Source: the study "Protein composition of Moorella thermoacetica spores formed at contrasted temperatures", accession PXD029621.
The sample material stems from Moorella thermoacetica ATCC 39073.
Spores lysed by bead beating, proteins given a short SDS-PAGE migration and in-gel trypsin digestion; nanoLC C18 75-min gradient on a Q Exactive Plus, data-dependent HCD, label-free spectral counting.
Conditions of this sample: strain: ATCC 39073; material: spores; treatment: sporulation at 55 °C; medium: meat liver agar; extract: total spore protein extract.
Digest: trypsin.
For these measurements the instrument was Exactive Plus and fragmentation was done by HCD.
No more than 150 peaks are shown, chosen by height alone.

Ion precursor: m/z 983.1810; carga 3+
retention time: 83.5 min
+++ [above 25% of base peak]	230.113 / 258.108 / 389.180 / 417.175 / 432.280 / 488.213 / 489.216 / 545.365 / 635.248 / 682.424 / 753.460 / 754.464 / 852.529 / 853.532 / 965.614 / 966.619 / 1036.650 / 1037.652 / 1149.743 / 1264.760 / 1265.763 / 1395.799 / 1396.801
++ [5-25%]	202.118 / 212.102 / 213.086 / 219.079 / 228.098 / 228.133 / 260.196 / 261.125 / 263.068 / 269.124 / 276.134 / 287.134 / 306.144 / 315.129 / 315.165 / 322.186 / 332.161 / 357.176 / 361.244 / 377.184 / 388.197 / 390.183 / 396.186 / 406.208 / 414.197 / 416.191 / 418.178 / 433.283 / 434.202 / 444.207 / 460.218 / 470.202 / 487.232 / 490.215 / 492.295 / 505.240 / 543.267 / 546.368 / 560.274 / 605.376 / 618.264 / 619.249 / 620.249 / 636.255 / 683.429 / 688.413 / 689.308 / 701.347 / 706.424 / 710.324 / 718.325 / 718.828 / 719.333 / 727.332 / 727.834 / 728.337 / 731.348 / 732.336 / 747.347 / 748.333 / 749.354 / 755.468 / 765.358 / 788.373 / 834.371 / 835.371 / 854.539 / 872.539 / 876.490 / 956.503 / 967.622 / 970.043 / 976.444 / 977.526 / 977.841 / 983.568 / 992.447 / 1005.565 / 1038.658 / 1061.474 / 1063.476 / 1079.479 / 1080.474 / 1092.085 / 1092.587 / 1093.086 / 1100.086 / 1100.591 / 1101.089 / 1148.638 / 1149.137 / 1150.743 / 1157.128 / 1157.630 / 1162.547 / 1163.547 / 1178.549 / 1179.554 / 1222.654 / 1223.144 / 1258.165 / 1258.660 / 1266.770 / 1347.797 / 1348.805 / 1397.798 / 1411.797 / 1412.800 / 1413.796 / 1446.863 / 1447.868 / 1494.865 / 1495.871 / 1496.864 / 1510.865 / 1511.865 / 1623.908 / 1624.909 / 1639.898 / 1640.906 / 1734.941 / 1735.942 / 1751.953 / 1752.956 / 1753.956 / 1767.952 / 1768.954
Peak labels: y2 +LK at 260.20 | y3 +T at 361.24 | y4 +A at 432.28 | y5 +L at 545.37 | y6 +H at 682.42 | y7 +A at 753.46 | y8 +V at 852.53 | y9 +L at 965.61 | y10 +A at 1036.65 | y11 +L at 1149.74 | y12 +D at 1264.76 | y13 +M at 1395.80 | y14 +V at 1494.87 | y15 +E at 1623.91 | y16 +Q at 1751.95 | y16^2 at 876.49 | y21^2 at 1092.09 | y22^2 +L at 1148.64 | b2 +QT at 230.11 | b3 +G at 287.13 | b4 +F at 434.20 | b5 +A at 505.24 | b7 +M[+15.9949]L at 765.36 | y16-17 at 1734.94 | b2-18 at 212.10 | b2-17 at 213.09 | b3-18 at 269.12 | b4-18 at 416.19 | b4-17 at 417.18 | b5-18 at 487.23 | b5-17 at 488.21 | b6-17 at 635.25 | b7-18 at 747.35 | b7-17 at 748.33 | b8-18 at 834.37 | b8-17 at 835.37 | b10-18 at 992.45 | b11-18 at 1079.48 | b12-18 at 1178.55 | a2 at 202.12 | a4 at 406.21 | internal-AM[+15.9949] at 219.08 | internal-VQ at 228.13 | internal-QE at 258.11 | internal-M[+15.9949]L at 261.13 | internal-GFA at 276.13 | internal-TGF at 306.14 | internal-SVQ at 315.17 | internal-AHL at 322.19 | internal-AM[+15.9949]L at 332.16 | internal-VQE at 357.18 | internal-TGFA at 377.18 | internal-SVQE at 444.21 | b4-17 13C at 418.18 | y4 13C at 433.28 | b5-17 13C at 489.22 | b5-17 13C2 at 490.22 | y5 13C at 546.37 | b6-17 13C at 636.26 | y6 13C at 683.43 | y7 13C at 754.46 | y7 13C2 at 755.47 | y8 13C at 853.53 | y8 13C2 at 854.54 | y9 13C at 966.62 | y9 13C2 at 967.62 | y10 13C at 1037.65 | y10 13C2 at 1038.66 | b11-18 13C at 1080.47 | y21^2 13C at 1092.59 | y21^2 13C2 at 1093.09 | y22^2 13C at 1149.14 | y11 13C at 1150.74 | b12-18 13C at 1179.55 | y12 13C at 1265.76 | y12 13C2 at 1266.77 | y13 13C at 1396.80 | y13 13C2 at 1397.80 | y14 13C at 1495.87 | y14 13C2 at 1496.86 | y15 13C at 1624.91 | y16-17 13C at 1735.94 | y16 13C at 1752.96 | y16 13C2 at 1753.96
Interpretation: QTGFAM[+15.9949]LSSASVQEVMDLALVAHLATLK
Chance of being right: 99%
Could also be: none found
Precursor error: +0.6 ppm; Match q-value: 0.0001; Measured neutral mass: 2946.521 Da